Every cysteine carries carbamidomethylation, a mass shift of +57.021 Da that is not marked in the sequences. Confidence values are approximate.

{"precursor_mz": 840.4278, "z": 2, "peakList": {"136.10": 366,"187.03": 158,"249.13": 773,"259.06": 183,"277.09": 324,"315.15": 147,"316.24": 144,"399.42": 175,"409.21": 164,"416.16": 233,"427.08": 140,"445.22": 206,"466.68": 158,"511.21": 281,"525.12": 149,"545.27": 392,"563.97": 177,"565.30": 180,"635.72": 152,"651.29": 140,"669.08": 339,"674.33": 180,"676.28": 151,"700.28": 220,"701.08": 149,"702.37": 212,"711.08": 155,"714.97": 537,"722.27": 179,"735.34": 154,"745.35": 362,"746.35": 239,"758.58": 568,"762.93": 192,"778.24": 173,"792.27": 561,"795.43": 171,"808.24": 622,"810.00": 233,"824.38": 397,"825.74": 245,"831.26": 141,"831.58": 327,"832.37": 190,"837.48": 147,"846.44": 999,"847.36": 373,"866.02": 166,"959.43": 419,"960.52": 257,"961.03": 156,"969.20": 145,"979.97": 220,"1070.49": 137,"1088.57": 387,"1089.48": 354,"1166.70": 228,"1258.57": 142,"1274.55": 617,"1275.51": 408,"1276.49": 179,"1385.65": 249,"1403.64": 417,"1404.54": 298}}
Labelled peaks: 416.16 -> y3, 545.27 -> y4, 674.33 -> y5, 745.35 -> y6, 846.44 -> y7, 959.43 -> y8, 1088.57 -> y9, 1274.55 -> y11, 1403.64 -> y12, 702.37 -> y12^2, 277.09 -> b2, 1070.49 -> y9-H2O, 1385.65 -> y12-H2O, 259.06 -> b2-H2O, 445.22 -> b4-H2O, 249.13 -> a2, 831.58 -> p-H2O^2, 847.36 -> y7 iso1, 960.52 -> y8 iso1, 1275.51 -> y11 iso1, 1404.54 -> y12 iso1
Candidate sequences:
* YLEGEELTAEEIRK: 99%
Modifications: none; Elemental formula: C73H118N18O27; Bond coverage: 9 of 13; Taxon: Trichodesmium erythraeum; Precursor neutral mass: 1678.841 Da; Order taken from the database: Y1-L2, G4-E5, I12-K14

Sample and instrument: Sample from Trichodesmium erythraeum IMS101. Experimental condition: strain: IMS101. Proteins were proteolysed with trypsin. MS used: Orbitrap Fusion. Fragments were measured at unit resolution, so match them within 0.5 m/z.